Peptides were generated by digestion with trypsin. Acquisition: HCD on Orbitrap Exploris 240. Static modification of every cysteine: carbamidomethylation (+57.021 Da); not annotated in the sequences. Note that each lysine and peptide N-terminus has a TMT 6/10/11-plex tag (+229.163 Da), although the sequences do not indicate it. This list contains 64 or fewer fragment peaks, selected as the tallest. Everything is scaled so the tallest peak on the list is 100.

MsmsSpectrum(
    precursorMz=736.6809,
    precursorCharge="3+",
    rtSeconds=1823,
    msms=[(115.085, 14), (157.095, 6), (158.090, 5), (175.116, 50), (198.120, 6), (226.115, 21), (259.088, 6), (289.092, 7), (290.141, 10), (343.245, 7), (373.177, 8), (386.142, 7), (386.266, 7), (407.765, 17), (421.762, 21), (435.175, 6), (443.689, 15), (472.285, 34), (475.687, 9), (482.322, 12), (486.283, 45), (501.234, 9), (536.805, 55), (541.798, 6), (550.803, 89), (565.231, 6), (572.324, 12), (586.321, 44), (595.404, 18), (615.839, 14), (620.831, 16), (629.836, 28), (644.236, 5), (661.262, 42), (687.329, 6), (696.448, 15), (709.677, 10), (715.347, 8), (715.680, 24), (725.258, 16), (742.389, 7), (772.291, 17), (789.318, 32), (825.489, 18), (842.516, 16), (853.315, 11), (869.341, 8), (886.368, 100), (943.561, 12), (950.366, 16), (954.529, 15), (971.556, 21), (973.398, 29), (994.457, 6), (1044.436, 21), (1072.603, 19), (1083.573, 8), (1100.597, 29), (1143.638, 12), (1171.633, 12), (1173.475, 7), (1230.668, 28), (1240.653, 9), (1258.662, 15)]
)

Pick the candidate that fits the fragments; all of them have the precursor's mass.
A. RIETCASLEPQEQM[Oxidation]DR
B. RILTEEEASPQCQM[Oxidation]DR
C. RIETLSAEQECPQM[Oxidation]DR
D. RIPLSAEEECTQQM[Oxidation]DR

Which one? B, RILTEEEASPQCQM[Oxidation]DR. Count of matched b and y ions: 4 for A, 19 for B, 6 for C and 4 for D.

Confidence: firm, 99%
Ion assignments: 158.090 = y1-NH3; 175.116 = y1; 198.120 = PQ-CO internal; 226.115 = PQ internal; 259.088 = EE internal; 289.092 = QC internal; 290.141 = y2; 373.177 = y3-CH4SO; 386.142 = PQC internal; 386.266 = b1; 421.762 = b5^2; 443.689 = y7-CH4SO^2; 475.687 = y7^2; 482.322 = b2-NH3; 486.283 = b6^2; 501.234 = y4-CH4SO; 541.798 = b7-H2O^2; 550.803 = b7^2; 565.231 = y4; 586.321 = b8^2; 595.404 = b3-NH3; 620.831 = b9-H2O^2; 629.836 = b9^2; 661.262 = y5-CH4SO; 696.448 = b4-NH3; 715.347 = prec-CH4SO^3; 725.258 = y5; 742.389 = b11^2; 789.318 = y6-CH4SO; 825.489 = b5-NH3; 842.516 = b5; 853.315 = y6; 886.368 = y7-CH4SO; 943.561 = a6; 950.366 = y7; 954.529 = b6-NH3; 971.556 = b6; 973.398 = y8-CH4SO; 1044.436 = y9-CH4SO; 1072.603 = a7; 1083.573 = b7-NH3; 1100.597 = b7; 1143.638 = a8; 1171.633 = b8; 1173.475 = y10-CH4SO; 1230.668 = a9; 1240.653 = b9-H2O; 1258.662 = b9